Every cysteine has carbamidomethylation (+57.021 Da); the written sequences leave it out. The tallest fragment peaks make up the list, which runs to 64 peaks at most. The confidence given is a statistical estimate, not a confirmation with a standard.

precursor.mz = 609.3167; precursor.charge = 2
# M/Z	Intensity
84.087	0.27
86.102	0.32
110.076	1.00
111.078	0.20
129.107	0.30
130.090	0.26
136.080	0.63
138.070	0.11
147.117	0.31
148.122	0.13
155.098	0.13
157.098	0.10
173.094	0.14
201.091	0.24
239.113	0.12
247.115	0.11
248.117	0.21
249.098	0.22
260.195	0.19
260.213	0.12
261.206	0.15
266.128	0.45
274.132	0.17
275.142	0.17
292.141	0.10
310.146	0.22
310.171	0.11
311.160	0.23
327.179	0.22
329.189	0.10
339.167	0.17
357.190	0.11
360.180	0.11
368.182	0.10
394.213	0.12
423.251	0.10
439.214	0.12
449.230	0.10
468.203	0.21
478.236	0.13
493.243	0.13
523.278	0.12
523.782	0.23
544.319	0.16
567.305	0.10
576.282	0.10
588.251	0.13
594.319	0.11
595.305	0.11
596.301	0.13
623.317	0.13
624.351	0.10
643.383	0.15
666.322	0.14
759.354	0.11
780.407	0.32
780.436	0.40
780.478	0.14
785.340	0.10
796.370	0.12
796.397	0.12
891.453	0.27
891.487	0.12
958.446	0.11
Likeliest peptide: no confident match
Neutral mass: 1216.619 Da

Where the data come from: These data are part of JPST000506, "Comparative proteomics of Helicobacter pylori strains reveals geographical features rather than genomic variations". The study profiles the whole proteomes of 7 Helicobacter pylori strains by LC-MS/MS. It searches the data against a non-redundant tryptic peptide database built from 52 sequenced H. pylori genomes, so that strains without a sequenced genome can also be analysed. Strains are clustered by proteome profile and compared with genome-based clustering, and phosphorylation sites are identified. The sample: organism: Helicobacter pylori. Proteins were proteolysed with trypsin.